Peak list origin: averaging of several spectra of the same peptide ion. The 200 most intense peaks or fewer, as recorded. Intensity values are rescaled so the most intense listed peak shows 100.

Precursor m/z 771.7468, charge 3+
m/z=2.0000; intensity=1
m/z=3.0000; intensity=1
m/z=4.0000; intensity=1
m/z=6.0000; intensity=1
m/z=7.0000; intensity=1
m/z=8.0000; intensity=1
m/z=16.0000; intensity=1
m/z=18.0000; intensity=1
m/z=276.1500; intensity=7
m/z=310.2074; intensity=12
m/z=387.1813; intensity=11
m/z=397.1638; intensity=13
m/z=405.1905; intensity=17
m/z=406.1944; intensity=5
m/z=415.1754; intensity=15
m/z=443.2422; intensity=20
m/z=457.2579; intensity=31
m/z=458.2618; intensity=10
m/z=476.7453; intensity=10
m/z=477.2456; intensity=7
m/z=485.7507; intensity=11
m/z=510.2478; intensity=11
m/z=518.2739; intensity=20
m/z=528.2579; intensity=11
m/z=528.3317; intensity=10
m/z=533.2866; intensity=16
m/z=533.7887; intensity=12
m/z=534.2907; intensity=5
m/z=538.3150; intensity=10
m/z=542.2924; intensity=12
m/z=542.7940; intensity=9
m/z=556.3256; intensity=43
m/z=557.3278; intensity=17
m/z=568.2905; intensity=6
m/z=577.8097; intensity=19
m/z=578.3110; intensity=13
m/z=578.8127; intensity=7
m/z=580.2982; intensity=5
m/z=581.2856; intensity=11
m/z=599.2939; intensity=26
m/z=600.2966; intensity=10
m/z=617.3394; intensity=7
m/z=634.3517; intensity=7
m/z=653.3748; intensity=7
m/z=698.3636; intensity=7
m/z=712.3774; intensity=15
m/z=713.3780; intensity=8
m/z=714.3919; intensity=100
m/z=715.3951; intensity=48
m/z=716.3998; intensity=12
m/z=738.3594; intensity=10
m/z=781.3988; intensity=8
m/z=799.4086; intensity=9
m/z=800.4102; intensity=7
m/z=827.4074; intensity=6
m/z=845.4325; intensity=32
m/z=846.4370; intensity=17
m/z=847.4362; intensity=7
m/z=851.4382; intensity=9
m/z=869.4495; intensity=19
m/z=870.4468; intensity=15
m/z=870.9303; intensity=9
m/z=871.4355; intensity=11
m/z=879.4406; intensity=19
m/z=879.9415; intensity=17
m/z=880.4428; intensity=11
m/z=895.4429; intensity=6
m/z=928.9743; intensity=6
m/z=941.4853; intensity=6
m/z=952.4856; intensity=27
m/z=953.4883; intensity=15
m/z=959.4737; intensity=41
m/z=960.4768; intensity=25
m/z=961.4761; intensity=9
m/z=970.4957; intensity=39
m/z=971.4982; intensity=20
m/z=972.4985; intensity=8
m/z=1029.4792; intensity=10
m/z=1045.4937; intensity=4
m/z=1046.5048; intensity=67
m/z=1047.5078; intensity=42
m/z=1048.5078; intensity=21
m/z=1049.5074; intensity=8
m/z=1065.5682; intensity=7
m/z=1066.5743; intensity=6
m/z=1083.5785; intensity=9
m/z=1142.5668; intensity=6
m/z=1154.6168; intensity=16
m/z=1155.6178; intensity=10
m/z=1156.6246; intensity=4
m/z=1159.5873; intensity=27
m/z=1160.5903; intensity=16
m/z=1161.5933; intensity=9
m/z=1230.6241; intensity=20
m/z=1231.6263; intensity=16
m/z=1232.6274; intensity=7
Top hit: ITLEVPSETIALSNMPVIEEK, probability 99%
Formula: C102H173N23O35S
Matched intensity: 82%
Bonds covered: 15 of 20
Order not shown by the fragments: I1-E4, S7-E8, E20-K21
Peak assignments: 276.1500 y2 +EK | 405.1905 y3 +E | 518.2739 y4 +I | 617.3394 y5 +V | 714.3919 y6 +P | 845.4325 y7 +M | 959.4737 y8 +N | 1046.5048 y9 +S | 1159.5873 y10 +L | 580.2982 y10^2 | 1230.6241 y11 +A | 879.4406 y16^2 | 928.9743 y17^2 +V | 457.2579 b4 | 556.3256 b5 +V | 653.3748 b6 +P | 869.4495 b8 +SE | 970.4957 b9 +T | 1083.5785 b10 +I | 1154.6168 b11 +A | 387.1813 y3-H2O | 1029.4792 y9-NH3 | 1142.5668 y10-NH3 | 870.9303 y16-NH3^2 | 310.2074 b3-H2O | 538.3150 b5-H2O | 851.4382 b8-H2O | 952.4856 b9-H2O | 1065.5682 b10-H2O | 528.3317 a5 | 415.1754 internal PSET | 443.2422 internal TLEV | 528.2579 internal PSETI | 568.2905 internal PVIEE | 599.2939 internal PSETIA | 406.1944 y3 iso1 | 458.2618 b4 iso1 | 557.3278 b5 iso1 | 600.2966 internal PSETIA iso1 | 715.3951 y6 iso1 | 716.3998 y6 iso2 | 846.4370 y7 iso1 | 847.4362 y7 iso2 | 870.4468 b8 iso1 | 871.4355 y16-NH3^2 iso1 | 879.9415 y16^2 iso1 | 880.4428 y16^2 iso2 | 953.4883 b9-H2O iso1 | 960.4768 y8 iso1 | 961.4761 y8 iso2 | 971.4982 b9 iso1 | 972.4985 b9 iso2 | 1047.5078 y9 iso1 | 1048.5078 y9 iso2 | 1049.5074 y9 iso3 | 1066.5743 b10-H2O iso1 | 1155.6178 b11 iso1 | 1156.6246 b11 iso2 | 1160.5903 y10 iso1 | 1161.5933 y10 iso2 | 1231.6263 y11 iso1 | 1232.6274 y11 iso2

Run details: The analysed material came from Zea mays. Ions fragmented via CID.